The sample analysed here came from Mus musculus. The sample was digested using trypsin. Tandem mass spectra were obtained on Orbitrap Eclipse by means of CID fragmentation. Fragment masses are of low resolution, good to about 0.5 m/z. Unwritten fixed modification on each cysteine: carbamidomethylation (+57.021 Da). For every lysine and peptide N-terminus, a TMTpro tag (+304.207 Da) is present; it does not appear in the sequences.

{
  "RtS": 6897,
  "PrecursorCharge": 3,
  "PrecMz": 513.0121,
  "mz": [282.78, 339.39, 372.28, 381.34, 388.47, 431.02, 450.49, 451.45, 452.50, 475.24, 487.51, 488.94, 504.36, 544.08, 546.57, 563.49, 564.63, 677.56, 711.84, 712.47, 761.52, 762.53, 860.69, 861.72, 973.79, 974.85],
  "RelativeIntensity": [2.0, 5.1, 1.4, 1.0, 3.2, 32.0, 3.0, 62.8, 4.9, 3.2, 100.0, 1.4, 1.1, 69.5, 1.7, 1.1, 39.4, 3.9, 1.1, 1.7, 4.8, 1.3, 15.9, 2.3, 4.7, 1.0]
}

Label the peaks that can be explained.
339.39 [y3^2] | 431.02 [b5^2] | 451.45 [y1] | 452.50 [y1 iso1] | 487.51 [b6^2] | 544.08 [b7^2] | 564.63 [y2] | 677.56 [y3] | 761.52 [b4] | 762.53 [b4 iso1] | 860.69 [b5] | 861.72 [b5 iso1] | 973.79 [b6] | 974.85 [b6 iso1]

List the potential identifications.
LLTEVILK (confidence 0.99)

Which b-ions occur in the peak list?
b4, b5, b6 and b7.

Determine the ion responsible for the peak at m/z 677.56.
m/z 677.56 is due to y3, that is, the last 3 residues (ILK), charge 1+.

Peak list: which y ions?
y1, y2 and y3.

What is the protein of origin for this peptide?
Phenylalanine--tRNA ligase alpha subunit (Farsa, Q8C0C7), residues 164 to 171 (not unique: other genes encoding it, 1).